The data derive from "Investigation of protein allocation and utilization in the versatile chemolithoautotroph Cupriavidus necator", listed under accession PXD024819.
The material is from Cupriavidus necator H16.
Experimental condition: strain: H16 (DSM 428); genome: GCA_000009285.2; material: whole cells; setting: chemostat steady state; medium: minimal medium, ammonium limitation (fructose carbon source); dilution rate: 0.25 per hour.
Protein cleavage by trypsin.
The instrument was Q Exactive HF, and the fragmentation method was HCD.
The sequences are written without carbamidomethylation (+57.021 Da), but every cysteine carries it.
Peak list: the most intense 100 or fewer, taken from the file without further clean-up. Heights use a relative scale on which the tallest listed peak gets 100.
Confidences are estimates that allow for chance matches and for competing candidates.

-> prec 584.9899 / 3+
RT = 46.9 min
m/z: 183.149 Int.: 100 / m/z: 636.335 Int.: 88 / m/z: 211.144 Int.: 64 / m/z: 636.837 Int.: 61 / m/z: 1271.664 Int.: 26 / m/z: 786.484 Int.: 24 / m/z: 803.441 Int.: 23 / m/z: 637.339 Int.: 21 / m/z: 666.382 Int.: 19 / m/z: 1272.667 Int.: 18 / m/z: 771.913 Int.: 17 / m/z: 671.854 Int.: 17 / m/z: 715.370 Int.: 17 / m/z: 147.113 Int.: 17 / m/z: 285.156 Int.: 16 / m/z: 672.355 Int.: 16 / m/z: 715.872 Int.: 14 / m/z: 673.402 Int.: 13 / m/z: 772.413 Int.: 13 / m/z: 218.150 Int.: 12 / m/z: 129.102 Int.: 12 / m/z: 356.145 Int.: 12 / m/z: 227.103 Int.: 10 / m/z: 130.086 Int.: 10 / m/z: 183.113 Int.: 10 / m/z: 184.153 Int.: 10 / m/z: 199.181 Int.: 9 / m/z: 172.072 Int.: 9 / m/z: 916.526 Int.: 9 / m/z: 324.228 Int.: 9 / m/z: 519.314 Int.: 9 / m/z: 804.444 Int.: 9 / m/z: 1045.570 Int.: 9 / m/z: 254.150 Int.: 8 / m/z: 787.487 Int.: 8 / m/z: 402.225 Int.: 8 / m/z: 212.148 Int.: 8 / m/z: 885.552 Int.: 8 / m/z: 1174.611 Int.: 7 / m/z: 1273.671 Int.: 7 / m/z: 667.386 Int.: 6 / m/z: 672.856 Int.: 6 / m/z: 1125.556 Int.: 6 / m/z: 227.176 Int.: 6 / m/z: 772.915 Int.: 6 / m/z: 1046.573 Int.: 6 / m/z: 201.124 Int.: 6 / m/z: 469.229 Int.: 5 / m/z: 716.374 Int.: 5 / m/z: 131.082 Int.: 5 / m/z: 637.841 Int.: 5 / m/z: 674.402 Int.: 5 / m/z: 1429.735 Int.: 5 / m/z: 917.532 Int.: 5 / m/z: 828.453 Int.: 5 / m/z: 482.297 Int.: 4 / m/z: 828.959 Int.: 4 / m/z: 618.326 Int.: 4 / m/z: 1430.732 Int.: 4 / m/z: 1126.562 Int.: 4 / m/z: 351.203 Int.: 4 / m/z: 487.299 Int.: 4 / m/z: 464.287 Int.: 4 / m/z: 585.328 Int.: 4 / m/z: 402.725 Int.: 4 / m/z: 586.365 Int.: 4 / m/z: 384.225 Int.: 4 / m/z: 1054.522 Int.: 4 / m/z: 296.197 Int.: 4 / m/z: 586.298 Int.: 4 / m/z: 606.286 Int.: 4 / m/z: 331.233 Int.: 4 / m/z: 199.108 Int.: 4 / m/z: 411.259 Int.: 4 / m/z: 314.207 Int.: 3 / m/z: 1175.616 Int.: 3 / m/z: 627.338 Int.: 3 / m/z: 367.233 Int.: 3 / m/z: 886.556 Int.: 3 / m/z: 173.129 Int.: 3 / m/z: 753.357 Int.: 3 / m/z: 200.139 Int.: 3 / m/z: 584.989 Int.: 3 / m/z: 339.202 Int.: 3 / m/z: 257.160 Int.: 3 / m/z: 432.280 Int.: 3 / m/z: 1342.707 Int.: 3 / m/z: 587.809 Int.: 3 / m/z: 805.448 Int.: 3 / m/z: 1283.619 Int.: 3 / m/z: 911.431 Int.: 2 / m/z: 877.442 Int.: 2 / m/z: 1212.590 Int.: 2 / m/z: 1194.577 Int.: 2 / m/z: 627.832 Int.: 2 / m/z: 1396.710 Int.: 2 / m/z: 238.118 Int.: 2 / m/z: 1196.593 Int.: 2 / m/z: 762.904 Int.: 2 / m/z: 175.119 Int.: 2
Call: PLLSAPEELHFSTLAK
Confidence in the match: 99%
Molecular formula: C81H129N19O24
Monoisotopic mass: 1751.9458 Da
Bonds covered: 15 of 15
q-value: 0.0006
Protein: RNA polymerase sigma factor RpoS (rpoS, Q0K953)
Observed mass: 1751.948 Da
Residues the ladder does not order: none
Ion assignments: 129.102 y1-18, 130.086 y1-17, 147.113 y1, 183.149 a2, 184.153 a2 iso1, 199.108 internal PE-28, 199.181 internal LL-28, 200.139 y2-18, 201.124 y2-17, 211.144 b2, 212.148 b2 iso1, 218.150 y2, 227.103 internal PE, 227.176 internal LL, 314.207 y3-17, 324.228 b3, 331.233 y3, 356.145 internal PEE, 402.225 y7^2+, 402.725 y7^2+ iso1, 411.259 b4, 432.280 y4, 464.287 b5-18, 469.229 internal PEEL, 482.297 b5, 519.314 y5, 584.989 prec^3+, 585.328 prec^3+ iso1, 587.809 y10^2+, 606.286 internal PEELH, 636.335 y11^2+, 636.837 y11^2+ iso1, 637.339 y11^2+ iso2, 637.841 y11^2+ iso3, 666.382 y6, 667.386 y6 iso1, 671.854 y12^2+, 672.355 y12^2+ iso1, 672.856 y12^2+ iso2, 715.370 y13^2+, 715.872 y13^2+ iso1, 716.374 y13^2+ iso2, 753.357 internal PEELHF, 762.904 y14-18^2+, 771.913 y14^2+, 772.413 y14^2+ iso1, 772.915 y14^2+ iso2, 803.441 y7, 804.444 y7 iso1, 805.448 y7 iso2, 828.453 y15^2+, 828.959 y15^2+ iso1, 916.526 y8, 917.532 y8 iso1, 1045.570 y9, 1046.573 y9 iso1, 1174.611 y10, 1175.616 y10 iso1, 1271.664 y11, 1272.667 y11 iso1, 1273.671 y11 iso2, 1342.707 y12, 1429.735 y13, 1430.732 y13 iso1